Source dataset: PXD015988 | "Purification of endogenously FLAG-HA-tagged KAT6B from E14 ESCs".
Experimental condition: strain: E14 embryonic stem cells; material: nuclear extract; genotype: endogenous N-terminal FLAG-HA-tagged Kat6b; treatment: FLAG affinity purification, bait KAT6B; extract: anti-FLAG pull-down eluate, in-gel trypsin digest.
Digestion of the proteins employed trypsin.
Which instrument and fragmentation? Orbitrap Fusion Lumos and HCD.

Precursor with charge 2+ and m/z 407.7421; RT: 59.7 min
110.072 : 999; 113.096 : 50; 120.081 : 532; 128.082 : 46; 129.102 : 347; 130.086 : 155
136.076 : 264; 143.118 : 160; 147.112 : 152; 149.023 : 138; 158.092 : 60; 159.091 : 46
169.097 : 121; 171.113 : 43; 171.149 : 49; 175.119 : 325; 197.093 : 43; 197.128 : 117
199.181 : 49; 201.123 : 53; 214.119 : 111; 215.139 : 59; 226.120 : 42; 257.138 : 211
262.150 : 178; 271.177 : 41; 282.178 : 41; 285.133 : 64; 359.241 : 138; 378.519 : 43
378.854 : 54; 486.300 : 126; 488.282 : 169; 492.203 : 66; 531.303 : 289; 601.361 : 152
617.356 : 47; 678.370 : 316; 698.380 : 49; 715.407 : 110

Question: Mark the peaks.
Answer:
158.09 y1-NH3
175.12 y1
197.09 b2-NH3
214.12 b2
271.18 y2-NH3
359.24 y3
488.28 y4
601.36 y5
698.38 y6-NH3
715.41 y6

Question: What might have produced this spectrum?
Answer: VNIEALR
How sure: high

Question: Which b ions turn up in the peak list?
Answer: b2.

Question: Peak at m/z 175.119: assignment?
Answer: The signal at m/z 175.119 is annotated y1: the last residue (R), charge 1+.